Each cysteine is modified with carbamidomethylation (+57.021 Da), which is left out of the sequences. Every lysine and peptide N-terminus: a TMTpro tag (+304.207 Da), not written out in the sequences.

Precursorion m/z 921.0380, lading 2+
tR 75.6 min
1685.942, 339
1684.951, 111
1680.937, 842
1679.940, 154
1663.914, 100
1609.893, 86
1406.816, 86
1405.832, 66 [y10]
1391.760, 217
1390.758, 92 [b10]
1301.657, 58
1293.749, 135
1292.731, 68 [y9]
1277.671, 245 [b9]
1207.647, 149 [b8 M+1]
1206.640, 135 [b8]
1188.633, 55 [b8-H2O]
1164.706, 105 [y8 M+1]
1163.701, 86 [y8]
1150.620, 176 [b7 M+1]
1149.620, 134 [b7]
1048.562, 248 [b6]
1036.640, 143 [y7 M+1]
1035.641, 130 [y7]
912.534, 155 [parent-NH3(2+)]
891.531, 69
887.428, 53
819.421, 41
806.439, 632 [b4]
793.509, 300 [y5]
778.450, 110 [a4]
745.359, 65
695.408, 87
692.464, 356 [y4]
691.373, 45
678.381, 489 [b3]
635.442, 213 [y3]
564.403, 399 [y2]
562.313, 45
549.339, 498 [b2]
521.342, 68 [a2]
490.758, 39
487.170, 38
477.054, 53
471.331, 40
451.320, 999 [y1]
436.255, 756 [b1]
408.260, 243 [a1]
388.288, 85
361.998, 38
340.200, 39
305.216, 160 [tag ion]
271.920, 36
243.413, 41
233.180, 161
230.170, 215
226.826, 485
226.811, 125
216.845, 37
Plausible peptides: {"MIEQIETGAIK": 0.99}
PTMs: only the fixed ones
Molecular formula: C69[13C]14H143N15[15N]4O24S
Theoretical neutral mass: 1840.0625 Da
Precursor mass error: -0.6 ppm
Matched intensity: 65%
Bond coverage: 9 of 10
Species: Bdellovibrio bacteriovorus
Measured neutral mass: 1840.061 Da

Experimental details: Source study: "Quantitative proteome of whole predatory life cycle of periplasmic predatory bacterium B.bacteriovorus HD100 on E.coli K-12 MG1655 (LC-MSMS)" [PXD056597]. Organism(s): Bdellovibrio bacteriovorus HD100. Sample details: strain: HD100 and K-12 MG1655; material: cell pellet; genotype: wild type; medium: Ca/HEPES buffer. The digestion used trypsin. Spectrometer: Orbitrap Fusion Lumos.